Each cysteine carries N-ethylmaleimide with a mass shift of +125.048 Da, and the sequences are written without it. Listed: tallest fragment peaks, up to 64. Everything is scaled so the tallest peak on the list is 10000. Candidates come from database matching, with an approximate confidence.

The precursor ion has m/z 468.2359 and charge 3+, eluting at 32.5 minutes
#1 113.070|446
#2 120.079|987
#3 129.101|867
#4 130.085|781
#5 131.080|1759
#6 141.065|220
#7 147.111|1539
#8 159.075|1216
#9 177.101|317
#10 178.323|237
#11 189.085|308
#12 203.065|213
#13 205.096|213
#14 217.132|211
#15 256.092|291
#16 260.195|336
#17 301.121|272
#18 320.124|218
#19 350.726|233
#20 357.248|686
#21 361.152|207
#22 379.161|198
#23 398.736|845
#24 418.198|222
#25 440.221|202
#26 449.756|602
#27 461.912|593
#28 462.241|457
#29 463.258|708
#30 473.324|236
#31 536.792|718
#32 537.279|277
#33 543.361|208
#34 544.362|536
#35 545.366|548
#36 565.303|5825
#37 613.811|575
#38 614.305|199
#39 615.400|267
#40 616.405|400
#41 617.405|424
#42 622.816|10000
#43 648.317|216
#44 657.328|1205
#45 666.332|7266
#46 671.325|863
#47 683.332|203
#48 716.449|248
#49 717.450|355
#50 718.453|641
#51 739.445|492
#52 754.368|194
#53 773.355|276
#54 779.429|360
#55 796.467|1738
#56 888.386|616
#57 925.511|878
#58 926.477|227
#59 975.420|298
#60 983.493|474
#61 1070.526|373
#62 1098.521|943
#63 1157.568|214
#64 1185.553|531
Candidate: ASDGFEGPREPIK
Estimated confidence: low, 60%
Other possibilities: ASDGFEGPREPLK (very low, 35%)
The I/L forms fit the peaks equally well.
Fragment assignments under the best match:
- 147.111: y1
- 260.195: y2
- 357.248: y3
- 739.445: y6
- 796.467: y7
- 398.736: y7 2+
- 925.511: y8
- 463.258: y8 2+
- 536.792: y9 2+
- 565.303: y10 2+
- 622.816: y11 2+
- 666.332: y12 2+
- 159.075: b2
- 129.101: y1-H2O
- 130.085: y1-NH3
- 613.811: y11-H2O 2+
- 614.305: y11-NH3 2+
- 657.328: y12-H2O 2+
- 141.065: b2-H2O
- 256.092: b3-H2O
- 131.080: a2
- 177.101: GF-CO internal
- 203.065: SD internal
- 205.096: GF internal
- 320.124: DGF internal
- 440.221: EGPR internal
- 120.079: Imm-F

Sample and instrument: Species listed for the study: Yarrowia lipolytica and Rhodotorula toruloides. Recorded for this sample: strain: IFO0880; material: cells; method: label-free data-dependent acquisition, Orbitrap Fusion Lumos. Peptides were produced with trypsin as the protease. The technique used to fragment the peptides was HCD.